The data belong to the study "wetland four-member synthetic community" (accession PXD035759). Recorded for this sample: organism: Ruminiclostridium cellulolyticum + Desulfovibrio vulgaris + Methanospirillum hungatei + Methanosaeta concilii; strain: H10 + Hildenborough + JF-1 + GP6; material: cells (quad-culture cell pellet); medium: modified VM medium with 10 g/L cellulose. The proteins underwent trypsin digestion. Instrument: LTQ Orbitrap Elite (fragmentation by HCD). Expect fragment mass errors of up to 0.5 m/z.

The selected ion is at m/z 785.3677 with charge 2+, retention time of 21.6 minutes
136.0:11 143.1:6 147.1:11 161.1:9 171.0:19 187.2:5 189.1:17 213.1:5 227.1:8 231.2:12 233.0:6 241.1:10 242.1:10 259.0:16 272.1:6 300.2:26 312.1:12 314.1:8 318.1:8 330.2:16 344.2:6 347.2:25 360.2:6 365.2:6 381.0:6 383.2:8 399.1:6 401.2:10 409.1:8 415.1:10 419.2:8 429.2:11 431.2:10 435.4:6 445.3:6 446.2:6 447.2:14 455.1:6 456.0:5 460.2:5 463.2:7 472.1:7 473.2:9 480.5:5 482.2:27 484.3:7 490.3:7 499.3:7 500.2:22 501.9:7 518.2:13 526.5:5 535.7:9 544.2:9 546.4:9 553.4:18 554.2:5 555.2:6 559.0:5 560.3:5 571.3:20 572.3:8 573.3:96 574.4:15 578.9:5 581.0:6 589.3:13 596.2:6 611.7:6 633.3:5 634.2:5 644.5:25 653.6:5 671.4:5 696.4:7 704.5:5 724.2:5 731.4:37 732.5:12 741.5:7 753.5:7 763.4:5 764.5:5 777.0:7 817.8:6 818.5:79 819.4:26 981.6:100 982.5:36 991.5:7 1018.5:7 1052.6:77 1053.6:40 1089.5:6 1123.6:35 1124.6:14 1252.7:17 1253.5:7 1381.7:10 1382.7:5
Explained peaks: 147.1 y1 +K, 347.2 y3 +SL, 573.3 y5 +PE, 644.5 y6 +A, 731.4 y7 +S, 818.5 y8 +S, 981.6 y9 +Y, 1052.6 y10 +A, 1123.6 y11 +A, 1252.7 y12 +E, 1381.7 y13 +E, 189.1 b2 +ST, 318.1 b3 +E, 447.2 b4 +E, 518.2 b5 +A, 589.3 b6 +A, 330.2 y3-NH3, 553.4 y11-H2O 2+, 171.0 b2-H2O, 300.2 b3-H2O, 429.2 b4-H2O, 500.2 b5-H2O, 571.3 b6-H2O, 161.1 a2, 419.2 a4, 490.3 a5, 136.0 Imm-Y, 572.3 b6-H2O M+1, 574.4 y5 M+1, 732.5 y7 M+1, 819.4 y8 M+1, 982.5 y9 M+1, 1053.6 y10 M+1, 1124.6 y11 M+1, 1382.7 y13 M+1
Peptide: STEEAAYSSAPESLK
Probability: 99%
PTMs: none | Molecular formula: C66H104N16O28 | Monoisotopic mass: 1568.7206 Da | Explained intensity: 66% | Cleavages seen: 11 of 14 | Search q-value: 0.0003 | Source protein: Uncharacterized protein (MCON_0021, F4BTA8) | Location: 72-86 | Observed mass: 1568.721 Da | Order not shown by the fragments: S1-T2, P11-E12, S13-L14